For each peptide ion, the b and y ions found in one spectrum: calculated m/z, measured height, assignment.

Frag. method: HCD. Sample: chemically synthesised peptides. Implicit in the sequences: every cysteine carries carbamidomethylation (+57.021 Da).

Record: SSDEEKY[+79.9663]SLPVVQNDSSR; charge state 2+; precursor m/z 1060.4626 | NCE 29
349.183 150 y(3)
419.141 30 b(4)
548.183 40 b(5)
578.253 60 y(5)
706.311 260 y(6)
786.875 120 y(13)++
805.380 150 y(7)
851.396 30 y(14)++
904.448 30 y(8)
915.917 100 y(15)++
919.308 150 b(7)
973.431 30 y(16)++
1001.501 999 y(9)
1006.340 60 b(8)
1114.585 120 y(10)
1119.424 300 b(9)
1201.617 220 y(11)
1315.545 40 b(11)
1414.614 60 b(12)
1444.647 150 y(12)

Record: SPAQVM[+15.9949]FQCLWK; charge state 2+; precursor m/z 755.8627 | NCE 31
147.113 410 y(1)
185.092 999 b(2)
256.129 729 b(3)
333.192 749 y(2)
384.188 899 b(4)
441.221 30 y(6)++
446.276 250 y(3)
483.256 300 b(5)
514.738 70 y(7)++
564.272 60 y(8)++
606.307 559 y(4)
628.302 70 y(9)++
630.292 140 b(6)
663.820 30 y(10)++
712.347 320 y(11)++
734.365 320 y(5)
777.360 80 b(7)
881.434 819 y(6)
905.419 150 b(8)
1028.469 979 y(7)
1065.449 90 b(9)
1127.538 829 y(8)
1178.533 90 b(10)
1255.596 350 y(9)
1326.633 360 y(10)

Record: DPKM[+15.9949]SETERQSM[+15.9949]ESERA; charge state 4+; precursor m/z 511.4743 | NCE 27
213.087 30 b(2)
231.619 40 y(4)++
244.612 20 b(4)++
246.156 30 y(2)
288.128 20 b(5)++
341.182 40 b(3)
352.650 290 b(6)++
369.658 40 y(6)++
375.199 170 y(3)
403.173 70 b(7)++
406.852 20 b(10)+++
413.174 30 y(7)++
435.863 70 b(11)+++
447.202 70 y(11)+++
462.231 599 y(4)
467.695 10 b(8)++
484.875 30 b(12)+++
488.217 40 b(4)
527.889 20 b(13)+++
555.254 130 y(9)++
556.900 20 b(14)+++
575.249 90 b(5)
591.273 410 y(5)
609.775 70 b(10)++
610.937 90 y(15)+++
619.775 310 y(10)++
643.288 60 y(16)+++
653.291 150 b(11)++
670.299 999 y(11)++
704.292 60 b(6)
726.808 70 b(12)++
734.820 30 y(12)++
738.309 20 y(6)
778.336 20 y(13)++
791.330 30 b(13)++

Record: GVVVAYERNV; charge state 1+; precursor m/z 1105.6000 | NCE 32
157.097 182 b(2)
256.166 999 b(3)
355.234 575 b(4)
388.230 969 y(3)
426.271 484 b(5)
589.334 242 b(6)
751.373 182 y(6)
874.478 696 b(8)
988.521 242 b(9)